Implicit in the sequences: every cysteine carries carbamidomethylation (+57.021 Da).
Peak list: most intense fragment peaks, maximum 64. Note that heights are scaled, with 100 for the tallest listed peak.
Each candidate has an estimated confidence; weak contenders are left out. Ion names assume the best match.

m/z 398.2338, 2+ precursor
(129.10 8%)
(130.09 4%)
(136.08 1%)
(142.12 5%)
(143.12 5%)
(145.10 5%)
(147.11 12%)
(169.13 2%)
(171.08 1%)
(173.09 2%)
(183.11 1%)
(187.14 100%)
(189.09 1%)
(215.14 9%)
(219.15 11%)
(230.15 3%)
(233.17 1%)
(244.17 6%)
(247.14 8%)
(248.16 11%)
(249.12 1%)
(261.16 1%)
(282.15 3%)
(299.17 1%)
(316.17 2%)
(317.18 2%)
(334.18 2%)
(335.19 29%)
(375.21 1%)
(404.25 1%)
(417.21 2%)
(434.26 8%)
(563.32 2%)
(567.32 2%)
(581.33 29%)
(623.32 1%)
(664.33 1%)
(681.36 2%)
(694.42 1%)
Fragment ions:
- y1-H2O, 129.10
- y1-NH3, 130.09
- y1, 147.11
- ST-H2O internal, 171.08
- a2, 187.14
- ST internal, 189.09
- b2, 215.14
- FV-CO internal, 219.15
- y2-H2O, 230.15
- IF-CO internal, 233.17
- FV internal, 247.14
- y2, 248.16
- IF internal, 261.16
- FVS-H2O internal, 316.17
- y3-H2O, 317.18
- FVS internal, 334.18
- y3, 335.19
- y4, 434.26
- y5-H2O, 563.32
- y5, 581.33
- y6, 694.42
Ranked matches:
1. TIFVSTK (99%)
Modifications: none | Elemental formula: C37H62N8O11 | Calculated mass: 794.4538 Da | Explained intensity: 85% | Bond coverage: 6 of 6 | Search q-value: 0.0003 | Source protein: TraT complement resistance protein (SMUL_0356, A0AA86ALC8) | Organism: Sulfurospirillum multivorans | Neutral mass: 794.453 Da | Residues whose order the peaks leave open: none

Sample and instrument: Organisms in this study: Sulfurospirillum multivorans and Sulfurospirillum cavolei NBRC 109482. Sample details: material: cells; extract: crude extract, short SDS gel cleanup. Peptides were produced with trypsin as the protease. Measured on Orbitrap Fusion (HCD).